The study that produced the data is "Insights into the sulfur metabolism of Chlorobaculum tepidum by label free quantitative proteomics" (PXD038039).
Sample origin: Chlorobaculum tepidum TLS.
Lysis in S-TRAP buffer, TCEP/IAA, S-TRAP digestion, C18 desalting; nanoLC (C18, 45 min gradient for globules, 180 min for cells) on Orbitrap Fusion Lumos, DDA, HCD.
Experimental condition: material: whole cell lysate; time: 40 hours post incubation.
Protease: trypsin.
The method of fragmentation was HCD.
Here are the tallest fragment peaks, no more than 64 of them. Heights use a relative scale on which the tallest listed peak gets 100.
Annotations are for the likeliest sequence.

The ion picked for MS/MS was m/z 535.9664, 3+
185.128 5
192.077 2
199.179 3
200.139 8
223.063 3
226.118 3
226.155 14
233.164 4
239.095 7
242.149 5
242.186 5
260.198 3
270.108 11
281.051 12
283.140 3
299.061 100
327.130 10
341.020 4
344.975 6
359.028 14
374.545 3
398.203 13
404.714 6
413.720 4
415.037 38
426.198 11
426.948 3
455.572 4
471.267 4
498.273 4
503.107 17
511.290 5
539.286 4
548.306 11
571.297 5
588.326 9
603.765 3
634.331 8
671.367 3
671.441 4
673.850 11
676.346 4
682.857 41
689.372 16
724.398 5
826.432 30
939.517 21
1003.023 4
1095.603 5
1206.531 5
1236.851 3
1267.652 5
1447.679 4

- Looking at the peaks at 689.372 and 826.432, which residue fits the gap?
  It works out to 137.060, which fits histidine (H) (residue mass 137.059).

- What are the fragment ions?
  y4 at 588.326, y5 at 689.372, y6 at 826.432, y6²⁺ at 413.720, y7 at 939.517, y9 at 1095.603, y9²⁺ at 548.306, y11 at 1267.652, y11²⁺ at 634.331, y12²⁺ at 682.857, y12³⁺ at 455.572, y13³⁺ at 498.273, b2 at 242.186, b5 at 511.290, y4-NH3 at 571.297, y5-H2O at 671.367, y6-H2O²⁺ at 404.714, y12-H2O²⁺ at 673.850, internal PGD at 270.108, internal PGDG at 327.130, internal KPGD at 398.203, internal PGDGV at 426.198, internal PGDGVI at 539.286

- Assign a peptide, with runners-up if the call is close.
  {"LKPGDGVIHTWLNR": "99%"}